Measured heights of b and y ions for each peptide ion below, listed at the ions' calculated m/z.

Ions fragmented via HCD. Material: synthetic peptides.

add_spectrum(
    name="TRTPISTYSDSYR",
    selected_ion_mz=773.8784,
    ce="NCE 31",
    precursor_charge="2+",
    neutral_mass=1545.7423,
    data=[(175.119,25,"y1+"),(258.156,20,"b2+"),(338.182,4,"y2+"),(359.204,14,"b3+"),(425.214,100,"y3+"),(540.241,2,"y4+"),(569.341,8,"b5+"),(594.780,8,"y10++"),(605.291,1,"b11++"),(627.273,5,"y5+"),(645.304,5,"y11++"),(656.373,5,"b6+"),(723.355,6,"y12++"),(757.420,6,"b7+"),(790.337,7,"y6+"),(891.384,7,"y7+"),(920.484,6,"b8+"),(978.416,24,"y8+"),(1007.516,4,"b9+"),(1091.500,5,"y9+"),(1122.543,68,"b10+"),(1188.553,43,"y10+"),(1209.575,9,"b11+"),(1289.601,23,"y11+"),(1372.638,7,"b12+")]
)

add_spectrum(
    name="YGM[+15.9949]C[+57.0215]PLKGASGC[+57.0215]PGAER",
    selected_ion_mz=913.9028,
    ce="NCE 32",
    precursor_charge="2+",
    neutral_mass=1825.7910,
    data=[(175.119,16,"y1+"),(221.092,6,"b2+"),(304.162,3,"y2+"),(368.127,12,"b3+"),(375.199,2,"y3+"),(432.220,2,"y4+"),(528.158,9,"b4+"),(529.273,22,"y5+"),(545.259,6,"y11++"),(601.801,2,"y12++"),(625.211,3,"b5+"),(650.327,20,"y13++"),(689.304,3,"y6+"),(730.343,16,"y14++"),(738.295,5,"b6+"),(746.325,11,"y7+"),(803.860,4,"y15++"),(832.371,5,"y16++"),(833.357,25,"y8+"),(866.390,4,"b7+"),(904.394,14,"y9+"),(923.411,2,"b8+"),(961.416,100,"y10+"),(994.448,3,"b9+"),(1081.480,1,"b10+"),(1089.511,29,"y11+"),(1202.595,7,"y12+"),(1298.533,2,"b12+"),(1299.647,41,"y13+"),(1459.678,5,"y14+")]
)

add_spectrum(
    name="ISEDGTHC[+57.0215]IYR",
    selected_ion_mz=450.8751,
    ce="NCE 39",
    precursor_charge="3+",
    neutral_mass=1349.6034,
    data=[(175.119,100,"y1+"),(201.123,22,"b2+"),(338.182,27,"y2+"),(374.682,35,"y5++"),(425.205,5,"y6++"),(451.266,23,"y3+"),(453.716,5,"y7++"),(611.297,88,"y4+"),(748.356,40,"y5+"),(849.404,4,"y6+"),(906.425,19,"y7+"),(1021.452,15,"y8+")]
)

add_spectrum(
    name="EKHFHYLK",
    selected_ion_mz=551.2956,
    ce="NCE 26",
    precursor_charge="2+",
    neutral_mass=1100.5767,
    data=[(147.113,38,"y1+"),(258.145,19,"b2+"),(260.197,18,"y2+"),(395.204,5,"b3+"),(422.727,74,"y6++"),(423.260,15,"y3+"),(478.243,28,"b7++"),(486.774,34,"y7++"),(560.319,26,"y4+"),(679.331,9,"b5+"),(707.388,48,"y5+"),(842.394,11,"b6+"),(844.446,100,"y6+"),(955.478,29,"b7+")]
)

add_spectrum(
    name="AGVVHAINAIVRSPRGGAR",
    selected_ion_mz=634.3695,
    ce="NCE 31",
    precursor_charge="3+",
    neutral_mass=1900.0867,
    data=[(129.066,3,"b2+"),(175.119,36,"y1+"),(228.134,46,"b3+"),(327.203,7,"b4+"),(360.199,5,"y4+"),(464.262,22,"b5+"),(478.281,4,"y9++"),(535.299,18,"b6+"),(570.341,98,"y11++"),(627.363,19,"y12++"),(648.383,6,"b7+"),(683.905,38,"y13++"),(719.423,83,"y14++"),(787.953,100,"y15++"),(837.487,24,"y16++")]
)

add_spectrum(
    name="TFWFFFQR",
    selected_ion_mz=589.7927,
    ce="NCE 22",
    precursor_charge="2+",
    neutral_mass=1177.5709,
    data=[(249.123,41,"b2+"),(435.203,18,"b3+"),(465.735,59,"y6++"),(597.314,14,"y4+"),(744.383,61,"y5+"),(930.462,100,"y6+")]
)

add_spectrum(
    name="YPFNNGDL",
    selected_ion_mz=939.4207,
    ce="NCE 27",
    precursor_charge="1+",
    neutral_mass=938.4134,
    data=[(261.123,31,"b2+"),(408.192,24,"b3+"),(418.193,8,"y4+"),(522.235,47,"b4+"),(532.236,35,"y5+"),(636.278,49,"b5+"),(679.305,22,"y6+"),(693.299,18,"b6+"),(776.357,100,"y7+"),(808.326,95,"b7+")]
)

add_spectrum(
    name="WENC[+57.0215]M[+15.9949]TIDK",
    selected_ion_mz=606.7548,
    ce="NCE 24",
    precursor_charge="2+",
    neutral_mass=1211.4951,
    data=[(147.113,9,"y1+"),(262.140,20,"y2+"),(316.129,45,"b2+"),(375.224,4,"y3+"),(430.172,6,"b3+"),(449.194,6,"y7++"),(476.271,6,"y4+"),(513.715,2,"y8++"),(623.307,6,"y5+"),(737.238,2,"b5+"),(783.338,17,"y6+"),(838.286,2,"b6+"),(897.380,100,"y7+"),(951.370,3,"b7+"),(1026.423,36,"y8+"),(1066.397,5,"b8+")]
)

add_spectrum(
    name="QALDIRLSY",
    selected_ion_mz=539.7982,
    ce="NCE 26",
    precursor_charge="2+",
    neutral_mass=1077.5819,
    data=[(182.081,42,"y1+"),(200.103,36,"b2+"),(269.113,33,"y2+"),(313.187,16,"b3+"),(382.197,6,"y3+"),(383.708,2,"y6++"),(405.745,1,"b7++"),(428.214,6,"b4+"),(440.250,29,"y7++"),(449.261,10,"b8++"),(475.769,1,"y8++"),(538.298,81,"y4+"),(541.298,1,"b5+"),(651.382,90,"y5+"),(697.399,2,"b6+"),(766.409,100,"y6+"),(810.483,4,"b7+"),(879.493,82,"y7+"),(897.515,4,"b8+"),(950.531,18,"y8+")]
)

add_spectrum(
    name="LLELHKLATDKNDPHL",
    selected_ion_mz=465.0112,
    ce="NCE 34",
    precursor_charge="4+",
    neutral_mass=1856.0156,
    data=[(132.102,8,"y1+"),(227.175,10,"b2+"),(269.161,41,"y2+"),(356.218,3,"b3+"),(366.214,100,"y3+"),(419.706,1,"y7++"),(463.581,5,"y12+++"),(470.230,1,"y8++"),(481.241,2,"y4+"),(501.276,3,"y13+++"),(505.749,2,"y9++"),(544.290,3,"y14+++"),(562.291,2,"y10++"),(567.830,1,"b10++"),(575.981,1,"b15+++"),(581.984,3,"y15+++"),(595.283,8,"y5+"),(626.338,6,"y11++"),(631.877,1,"b11++"),(694.868,5,"y12++"),(723.378,4,"y6+"),(734.456,3,"b6+"),(746.412,1,"b13++"),(751.410,2,"y13++"),(815.931,1,"y14++"),(838.405,3,"y7+"),(872.473,1,"y15++"),(939.453,3,"y8+"),(1010.490,3,"y9+"),(1123.574,3,"y10+"),(1251.669,1,"y11+")]
)

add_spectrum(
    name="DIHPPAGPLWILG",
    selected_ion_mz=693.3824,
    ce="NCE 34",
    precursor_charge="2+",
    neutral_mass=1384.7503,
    data=[(189.123,34,"y2+"),(229.118,2,"b2+"),(302.207,4,"y3+"),(366.177,13,"b3+"),(393.201,16,"b8++"),(449.743,9,"b9++"),(463.230,2,"b4+"),(542.782,30,"b10++"),(599.324,3,"b11++"),(631.320,6,"b6+"),(688.341,20,"b7+"),(785.394,2,"b8+"),(898.478,100,"b9+"),(1020.588,1,"y10+"),(1084.557,73,"b10+"),(1197.641,22,"b11+")]
)

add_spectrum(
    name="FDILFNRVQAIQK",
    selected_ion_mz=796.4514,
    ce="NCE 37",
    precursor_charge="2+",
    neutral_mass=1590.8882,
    data=[(147.113,39,"y1+"),(263.103,100,"b2+"),(275.171,34,"y2+"),(376.187,70,"b3+"),(388.255,16,"y3+"),(453.745,2,"b7++"),(459.293,18,"y4+"),(489.271,16,"b4+"),(503.279,2,"b8++"),(552.320,5,"y9++"),(567.309,4,"b9++"),(587.351,5,"y5+"),(602.827,2,"b10++"),(608.862,6,"y10++"),(636.339,1,"b5+"),(665.404,11,"y11++"),(686.420,2,"y6+"),(722.917,2,"y12++"),(842.521,8,"y7+"),(906.483,25,"b7+"),(956.564,30,"y8+"),(1005.552,16,"b8+"),(1103.632,64,"y9+"),(1133.610,26,"b9+"),(1204.647,67,"b10+"),(1216.716,40,"y10+"),(1317.731,28,"b11+"),(1329.800,7,"y11+"),(1444.827,4,"y12+"),(1445.790,11,"b12+")]
)